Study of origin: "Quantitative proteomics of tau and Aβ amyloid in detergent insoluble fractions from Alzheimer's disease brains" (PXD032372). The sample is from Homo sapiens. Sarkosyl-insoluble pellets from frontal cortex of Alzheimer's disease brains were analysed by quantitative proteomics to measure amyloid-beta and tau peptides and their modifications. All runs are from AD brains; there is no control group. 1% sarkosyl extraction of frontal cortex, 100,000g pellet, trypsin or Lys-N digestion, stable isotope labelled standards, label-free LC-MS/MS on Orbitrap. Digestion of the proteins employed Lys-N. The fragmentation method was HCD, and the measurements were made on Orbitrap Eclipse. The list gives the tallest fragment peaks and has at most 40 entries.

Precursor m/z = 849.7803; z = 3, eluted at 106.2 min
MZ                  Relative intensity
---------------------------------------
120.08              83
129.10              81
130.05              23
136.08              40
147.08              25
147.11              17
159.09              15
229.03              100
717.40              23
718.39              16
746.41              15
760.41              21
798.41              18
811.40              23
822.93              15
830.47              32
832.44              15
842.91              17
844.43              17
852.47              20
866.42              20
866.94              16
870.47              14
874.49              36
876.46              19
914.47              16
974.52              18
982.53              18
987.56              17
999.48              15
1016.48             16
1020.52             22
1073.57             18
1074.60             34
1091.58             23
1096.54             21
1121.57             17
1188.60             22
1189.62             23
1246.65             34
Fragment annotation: b2-H2O++ (120.08), y1-H2O (129.10), y1 (147.11), b6 (717.40), b7 (830.47), y8 (874.49), y9 (987.56), b9 (1073.57), y10 (1074.60), b10 (1188.60), y11 (1189.62), y12 (1246.65)
First choice: KQEAFLLNEDLGDSLDSVEALLK
Match confidence: probable, 90%
PTMs: none | Formula: C112H183N27O40 | Monoisotopic mass: 2546.3116 Da | Precursor mass error: +2.9 ppm | Backbone bonds with an ion: 10 of 22 | Organism: Homo sapiens | Neutral mass: 2546.319 Da